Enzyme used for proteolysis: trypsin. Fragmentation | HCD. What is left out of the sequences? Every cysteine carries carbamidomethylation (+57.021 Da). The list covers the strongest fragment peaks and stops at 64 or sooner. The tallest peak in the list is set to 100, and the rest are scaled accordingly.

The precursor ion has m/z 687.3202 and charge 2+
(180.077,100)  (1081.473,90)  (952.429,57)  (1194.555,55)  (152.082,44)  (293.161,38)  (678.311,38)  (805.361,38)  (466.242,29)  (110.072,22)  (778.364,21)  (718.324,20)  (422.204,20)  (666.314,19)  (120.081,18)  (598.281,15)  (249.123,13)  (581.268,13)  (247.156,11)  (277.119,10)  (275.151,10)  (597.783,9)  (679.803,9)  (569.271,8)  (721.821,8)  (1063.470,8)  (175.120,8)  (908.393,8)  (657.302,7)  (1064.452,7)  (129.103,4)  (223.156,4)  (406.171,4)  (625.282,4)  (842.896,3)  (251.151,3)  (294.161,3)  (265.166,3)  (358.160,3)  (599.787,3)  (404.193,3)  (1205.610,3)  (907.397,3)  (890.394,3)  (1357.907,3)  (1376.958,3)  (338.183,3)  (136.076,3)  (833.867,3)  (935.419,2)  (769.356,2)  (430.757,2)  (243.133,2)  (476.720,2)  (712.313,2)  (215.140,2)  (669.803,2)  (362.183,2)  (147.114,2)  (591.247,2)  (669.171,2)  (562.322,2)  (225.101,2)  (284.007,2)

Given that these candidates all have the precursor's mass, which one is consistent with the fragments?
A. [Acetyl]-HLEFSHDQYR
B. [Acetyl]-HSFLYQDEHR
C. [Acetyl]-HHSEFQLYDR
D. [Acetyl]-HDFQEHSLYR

[Acetyl]-HLEFSHDQYR, candidate A. Matches (b and y ions) = 16 for A, 4 for B, 4 for C and 5 for D.

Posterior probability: 0.99
What each peak is:
110.072  H immonium
120.081  F immonium
136.076  Y immonium
152.082  a(1)
175.120  y(1)
180.077  b(1)
215.140  LE-CO internal
225.101  SH internal
243.133  LE internal
249.123  EF-CO internal
265.166  a(2)
275.151  b(2)-H2O
277.119  EF internal
293.161  b(2)
338.183  y(2)
404.193  b(3)-H2O
422.204  b(3)
466.242  y(3)
476.720  y(7)(2+)
569.271  b(4)
581.268  y(4)
597.783  y(9)(2+)
678.311  precursor-H2O(2+)
718.324  y(5)
805.361  y(6)
908.393  b(7)
952.429  y(7)
1063.470  y(8)-H2O
1064.452  y(8)-NH3
1081.473  y(8)
1194.555  y(9)